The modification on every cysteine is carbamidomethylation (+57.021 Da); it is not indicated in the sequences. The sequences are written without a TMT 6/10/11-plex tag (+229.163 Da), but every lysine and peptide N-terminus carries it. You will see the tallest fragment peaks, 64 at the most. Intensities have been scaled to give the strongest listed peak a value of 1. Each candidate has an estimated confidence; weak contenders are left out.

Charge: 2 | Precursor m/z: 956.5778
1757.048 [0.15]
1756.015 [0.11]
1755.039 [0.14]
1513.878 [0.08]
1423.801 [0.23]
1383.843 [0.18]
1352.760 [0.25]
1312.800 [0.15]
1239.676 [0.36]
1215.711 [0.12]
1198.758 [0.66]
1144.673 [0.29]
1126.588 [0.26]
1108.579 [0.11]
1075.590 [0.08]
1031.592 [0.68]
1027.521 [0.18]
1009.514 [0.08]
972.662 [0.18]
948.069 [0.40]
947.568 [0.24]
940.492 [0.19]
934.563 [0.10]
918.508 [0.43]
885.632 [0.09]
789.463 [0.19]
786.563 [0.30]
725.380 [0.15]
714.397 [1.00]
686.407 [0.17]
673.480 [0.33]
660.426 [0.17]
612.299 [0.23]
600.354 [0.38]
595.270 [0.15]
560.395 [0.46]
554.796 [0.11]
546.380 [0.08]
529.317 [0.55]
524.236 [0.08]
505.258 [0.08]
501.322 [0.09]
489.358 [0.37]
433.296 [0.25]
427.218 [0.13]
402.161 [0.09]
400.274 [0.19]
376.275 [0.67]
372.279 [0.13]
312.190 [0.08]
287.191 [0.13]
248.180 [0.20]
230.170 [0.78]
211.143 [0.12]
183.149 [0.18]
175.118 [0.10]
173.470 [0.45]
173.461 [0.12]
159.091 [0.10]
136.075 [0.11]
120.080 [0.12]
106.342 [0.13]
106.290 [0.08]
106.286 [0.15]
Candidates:
* GIEANPESVLLALK	firm
Modified residues: only the fixed ones
Monoisotopic mass: 1911.1447 Da
Mass error: -1.9 ppm
Backbone bonds with an ion: 12 of 13
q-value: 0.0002
Source protein: mRNA 3'-end-processing protein RNA14 (CTHT_0016880, G0S2D8)
Residues the ladder does not order: P6-E7
Identified fragments:
tag ion: 230.17
b1+: 287.19
a2+: 372.28
y1+: 376.28
b2+: 400.27
y2+: 489.36
a3+: 501.32
b3+: 529.32
y3+: 560.40
b4+: 600.35
y4+: 673.48
b5+: 714.40
y5+: 786.56
y6+: 885.63
b7+: 940.49
p-H2O++: 947.57
p-NH3++: 948.07
y7+: 972.66
b8-H2O+: 1009.51
b8+: 1027.52
b9-H2O+: 1108.58
b9+: 1126.59
y9+: 1198.76
b10+: 1239.68
y10+: 1312.80
b11+: 1352.76
y11+: 1383.84
b12+: 1423.80

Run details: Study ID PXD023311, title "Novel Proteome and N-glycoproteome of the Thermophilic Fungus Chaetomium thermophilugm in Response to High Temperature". Sample from Thermochaetoides thermophila. Sample conditions: strain: CGMCC 3.17990; material: mycelium; medium: CCM medium; time: 3 days growth; temperature: 30, 50 and 55 °C mixed in one TMT set; fraction: 9. Protease: trypsin. Mass spectrometer Q Exactive Plus, fragmentation HCD.